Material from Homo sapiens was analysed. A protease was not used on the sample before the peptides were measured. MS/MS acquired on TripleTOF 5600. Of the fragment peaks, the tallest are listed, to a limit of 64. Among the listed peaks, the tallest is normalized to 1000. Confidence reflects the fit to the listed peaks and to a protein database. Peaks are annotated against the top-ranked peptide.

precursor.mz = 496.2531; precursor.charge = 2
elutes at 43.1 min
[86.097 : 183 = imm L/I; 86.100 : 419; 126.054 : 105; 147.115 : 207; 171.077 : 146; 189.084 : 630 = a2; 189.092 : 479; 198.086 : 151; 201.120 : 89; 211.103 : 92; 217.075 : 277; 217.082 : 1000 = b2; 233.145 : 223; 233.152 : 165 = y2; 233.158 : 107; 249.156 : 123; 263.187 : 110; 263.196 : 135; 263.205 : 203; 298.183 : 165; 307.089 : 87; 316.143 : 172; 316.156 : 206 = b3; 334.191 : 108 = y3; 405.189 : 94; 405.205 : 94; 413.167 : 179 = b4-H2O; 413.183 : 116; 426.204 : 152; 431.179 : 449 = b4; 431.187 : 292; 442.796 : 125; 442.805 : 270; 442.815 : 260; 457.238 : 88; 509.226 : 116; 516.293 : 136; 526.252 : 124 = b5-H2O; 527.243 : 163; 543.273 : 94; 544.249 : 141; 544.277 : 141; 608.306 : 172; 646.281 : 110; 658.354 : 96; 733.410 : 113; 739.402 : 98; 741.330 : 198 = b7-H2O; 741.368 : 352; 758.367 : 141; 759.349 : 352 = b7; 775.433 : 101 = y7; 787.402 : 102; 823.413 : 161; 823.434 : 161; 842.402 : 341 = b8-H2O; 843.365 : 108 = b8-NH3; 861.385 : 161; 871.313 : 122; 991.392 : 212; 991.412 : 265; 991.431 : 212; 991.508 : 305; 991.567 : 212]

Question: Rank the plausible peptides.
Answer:
1. SEVDINTTL 0.98

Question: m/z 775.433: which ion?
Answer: The ion observed at m/z 775.433 is y7. It represents the last 7 residues (VDINTTL), charge 1+.